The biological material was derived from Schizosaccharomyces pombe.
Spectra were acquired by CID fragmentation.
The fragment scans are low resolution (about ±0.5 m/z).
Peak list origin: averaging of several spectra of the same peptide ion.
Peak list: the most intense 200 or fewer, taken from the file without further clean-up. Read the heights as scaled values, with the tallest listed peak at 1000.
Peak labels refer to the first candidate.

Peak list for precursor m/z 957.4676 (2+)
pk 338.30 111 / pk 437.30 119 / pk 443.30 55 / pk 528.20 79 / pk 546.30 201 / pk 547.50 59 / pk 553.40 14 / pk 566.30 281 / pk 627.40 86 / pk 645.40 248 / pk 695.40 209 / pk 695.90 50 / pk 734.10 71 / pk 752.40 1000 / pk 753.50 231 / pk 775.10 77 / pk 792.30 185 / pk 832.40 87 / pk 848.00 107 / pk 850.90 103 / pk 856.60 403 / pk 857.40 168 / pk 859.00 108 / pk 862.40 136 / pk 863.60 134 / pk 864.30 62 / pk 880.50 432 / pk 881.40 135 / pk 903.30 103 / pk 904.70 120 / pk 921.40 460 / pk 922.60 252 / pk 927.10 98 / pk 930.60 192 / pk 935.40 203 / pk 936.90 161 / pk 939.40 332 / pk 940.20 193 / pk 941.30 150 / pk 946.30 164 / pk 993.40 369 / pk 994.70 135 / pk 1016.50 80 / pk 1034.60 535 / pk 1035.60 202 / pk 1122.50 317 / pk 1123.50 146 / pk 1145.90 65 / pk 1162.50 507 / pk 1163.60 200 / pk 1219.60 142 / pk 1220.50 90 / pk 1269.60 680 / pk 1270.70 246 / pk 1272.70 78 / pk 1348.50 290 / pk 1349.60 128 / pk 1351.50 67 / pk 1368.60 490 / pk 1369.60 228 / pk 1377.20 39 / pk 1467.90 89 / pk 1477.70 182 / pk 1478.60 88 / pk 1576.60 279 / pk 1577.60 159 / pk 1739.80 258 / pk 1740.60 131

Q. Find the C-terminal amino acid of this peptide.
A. Arginine (R).

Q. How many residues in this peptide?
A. A total of 16 residues.

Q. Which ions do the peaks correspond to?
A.
m/z 338.30: y2 +YR
m/z 437.30: y3 +V
m/z 566.30: y4 +E
m/z 695.40: y5 +E
m/z 752.40: y6 +G
m/z 880.50: y7 +Q
m/z 993.40: y8 +L
m/z 1122.50: y9 +E
m/z 1269.60: y10 +F
m/z 1368.60: y11 +V
m/z 1467.90: y12 +V
m/z 856.60: y14^2+ +PF
m/z 546.30: b5
m/z 645.40: b6 +V
m/z 792.30: b7 +F
m/z 921.40: b8 +E
m/z 1034.60: b9 +L
m/z 1162.50: b10 +Q
m/z 1219.60: b11 +G
m/z 1348.50: b12 +E
m/z 1477.70: b13 +E
m/z 1576.60: b14 +V
m/z 1739.80: b15 +Y
m/z 862.40: y7-18
m/z 1351.50: y11-17
m/z 528.20: b5-18
m/z 627.40: b6-18
m/z 903.30: b8-18
m/z 1016.50: b9-18
m/z 753.50: y6 isotope
m/z 881.40: y7 isotope
m/z 922.60: b8 isotope
m/z 1035.60: b9 isotope
m/z 1123.50: y9 isotope
m/z 1163.60: b10 isotope
m/z 1220.50: b11 isotope
m/z 1270.70: y10 isotope
m/z 1349.60: b12 isotope
m/z 1369.60: y11 isotope
m/z 1478.60: b13 isotope
m/z 1577.60: b14 isotope

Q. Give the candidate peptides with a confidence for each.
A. SDPFVVFELQGEEVYR
Probability correct: 99%

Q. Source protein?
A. Uncharacterized protein PYUK71.03c (SPAPYUK71.03c, Q9UT00), residues 1058 to 1073.

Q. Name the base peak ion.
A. m/z 752.40, ion y6, the last 6 residues (GEEVYR), charge 1+.